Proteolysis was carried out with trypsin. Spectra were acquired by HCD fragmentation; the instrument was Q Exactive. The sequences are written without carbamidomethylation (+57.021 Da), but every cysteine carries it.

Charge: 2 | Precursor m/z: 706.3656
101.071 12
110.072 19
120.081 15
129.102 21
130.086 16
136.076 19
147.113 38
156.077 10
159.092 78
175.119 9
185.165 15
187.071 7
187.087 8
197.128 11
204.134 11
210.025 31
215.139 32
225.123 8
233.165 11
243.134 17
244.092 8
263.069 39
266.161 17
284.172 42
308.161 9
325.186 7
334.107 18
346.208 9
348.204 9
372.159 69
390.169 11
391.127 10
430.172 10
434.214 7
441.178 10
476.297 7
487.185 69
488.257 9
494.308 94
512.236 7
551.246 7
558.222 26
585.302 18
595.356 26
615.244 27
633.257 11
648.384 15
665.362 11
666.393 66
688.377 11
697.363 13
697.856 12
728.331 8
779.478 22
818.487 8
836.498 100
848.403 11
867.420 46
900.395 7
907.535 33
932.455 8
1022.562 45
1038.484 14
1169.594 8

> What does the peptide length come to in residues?
A total of 13 residues.

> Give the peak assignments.
147.113: y1 +K
284.172: y2 +H
494.308: y4 +PL
595.356: y5 +T
666.393: y6 +A
779.478: y7 +I
836.498: y8 +G
907.535: y9 +A
1022.562: y10 +D
1169.594: y11 +M[Oxidation]
585.302: y11^2
243.134: b2 +EL
390.169: b3 +M[Oxidation]
633.257: b6 +DAG
129.102: y1-18
130.086: y1-17
266.161: y2-18
476.297: y4-18
648.384: y6-18
325.186: y6-17^2
818.487: y8-18
225.123: b2-18
372.159: b3-18
487.185: b4-18
512.236: b5-64
558.222: b5-18
615.244: b6-18
728.331: b7-18
215.139: a2
697.363: prec-18^2
697.856: prec-17^2
187.071: int. DA
244.092: int. DAG
263.069: int. M[Oxidation]D
334.107: int. M[Oxidation]DA
348.204: int. PLH
391.127: int. M[Oxidation]DAG
110.072: immonium H

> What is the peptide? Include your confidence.
ELM[Oxidation]DAGIATPLHK
Estimated probability: 99%